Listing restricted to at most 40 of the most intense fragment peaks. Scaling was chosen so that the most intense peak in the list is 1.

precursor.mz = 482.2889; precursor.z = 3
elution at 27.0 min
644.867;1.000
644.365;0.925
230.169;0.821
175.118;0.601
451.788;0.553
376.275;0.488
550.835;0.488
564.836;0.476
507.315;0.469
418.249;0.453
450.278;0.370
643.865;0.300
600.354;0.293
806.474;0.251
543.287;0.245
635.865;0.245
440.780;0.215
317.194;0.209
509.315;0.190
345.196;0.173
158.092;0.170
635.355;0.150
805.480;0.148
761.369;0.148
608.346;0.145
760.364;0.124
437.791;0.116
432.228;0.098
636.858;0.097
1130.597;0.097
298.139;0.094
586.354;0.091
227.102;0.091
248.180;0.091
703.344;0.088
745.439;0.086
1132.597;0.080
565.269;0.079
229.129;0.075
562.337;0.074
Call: (+229.16)-N(+0.98)SLK(+229.16)PEAAR
Assignment confidence: confident
Modifications: a TMT 6/10/11-plex tag on the N-terminus, deamidation on N1 and a TMT 6/10/11-plex tag on K4
Calculated mass: 1443.8451 Da
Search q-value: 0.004
Species: Mus musculus
Fragment annotation:
644.867;1.000 [?]
644.365;0.925 [?]
230.169;0.821 [intact tag]
175.118;0.601 [y1+]
451.788;0.553 [b4++]
376.275;0.488 [?]
550.835;0.488 [y8++]
564.836;0.476 [b6++]
507.315;0.469 [y7++]
418.249;0.453 [?]
450.278;0.370 [?]
643.865;0.300 [?]
600.354;0.293 [b7++]
806.474;0.251 [?]
543.287;0.245 [y5+]
635.865;0.245 [?]
440.780;0.215 [?]
317.194;0.209 [y3+]
509.315;0.190 [?]
345.196;0.173 [b1+]
158.092;0.170 [y1-NH3+]
635.355;0.150 [?]
805.480;0.148 [?]
761.369;0.148 [?]
608.346;0.145 [?]
760.364;0.124 [?]
437.791;0.116 [?]
432.228;0.098 [b2+]
636.858;0.097 [?]
1130.597;0.097 [?]
298.139;0.094 [int(PEA)]
586.354;0.091 [?]
227.102;0.091 [?]
248.180;0.091 [?]
703.344;0.088 [?]
745.439;0.086 [?]
1132.597;0.080 [?]
565.269;0.079 [?]
229.129;0.075 [y2-NH3+]
562.337;0.074 [?]

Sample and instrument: Species listed for the study: Homo sapiens and Mus musculus. Sample conditions: method: TMT isobaric labelling, high pH reversed-phase fractionation, nanoLC-MS/MS DDA; fraction: fraction 11. Proteolysis was carried out with trypsin. Fragment ions were generated by HCD.